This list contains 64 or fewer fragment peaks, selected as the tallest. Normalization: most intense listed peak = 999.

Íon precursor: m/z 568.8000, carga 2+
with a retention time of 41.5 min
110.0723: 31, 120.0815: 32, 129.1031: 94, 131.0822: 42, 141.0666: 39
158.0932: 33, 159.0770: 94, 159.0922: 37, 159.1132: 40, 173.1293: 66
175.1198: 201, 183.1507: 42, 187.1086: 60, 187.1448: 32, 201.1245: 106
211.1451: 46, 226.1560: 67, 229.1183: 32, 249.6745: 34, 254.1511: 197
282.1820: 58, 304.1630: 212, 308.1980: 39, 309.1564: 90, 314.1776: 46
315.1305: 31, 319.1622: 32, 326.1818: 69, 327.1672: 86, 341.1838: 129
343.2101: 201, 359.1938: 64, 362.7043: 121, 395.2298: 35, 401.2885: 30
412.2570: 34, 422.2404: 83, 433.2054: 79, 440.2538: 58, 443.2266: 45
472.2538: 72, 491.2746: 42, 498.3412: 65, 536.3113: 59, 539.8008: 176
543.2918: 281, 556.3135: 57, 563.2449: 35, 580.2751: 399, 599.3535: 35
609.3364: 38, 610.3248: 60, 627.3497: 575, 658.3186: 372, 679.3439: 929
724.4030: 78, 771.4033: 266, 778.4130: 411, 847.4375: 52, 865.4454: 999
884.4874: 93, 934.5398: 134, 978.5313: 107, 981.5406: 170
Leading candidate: GTISVVFEER, probability 0.90
Mods: none
Chemical formula: C50H81N13O17
Theoretical neutral mass: 1135.5873 Da
Mass error: -1.7 ppm
Protein: Plasma alpha-L-fucosidase (FUCA2, Q9BTY2)
Taxon: Homo sapiens
Fragment annotation:
m/z 120.0815: imm F
m/z 131.0822: a2
m/z 141.0666: b2-18
m/z 158.0932: y1-17
m/z 159.0770: b2
m/z 159.1132: SV-28 internal
m/z 173.1293: IS-28 internal
m/z 175.1198: y1
m/z 187.1086: SV internal
m/z 201.1245: IS internal
m/z 254.1511: b3-18
m/z 304.1630: y2
m/z 341.1838: b4-18
m/z 359.1938: b4
m/z 433.2054: y3
m/z 440.2538: b5-18
m/z 563.2449: y4-17
m/z 580.2751: y4
m/z 679.3439: y5
m/z 778.4130: y6
m/z 847.4375: y7-18
m/z 865.4454: y7
m/z 978.5313: y8

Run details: This one is from Homo sapiens. The method of fragmentation was HCD.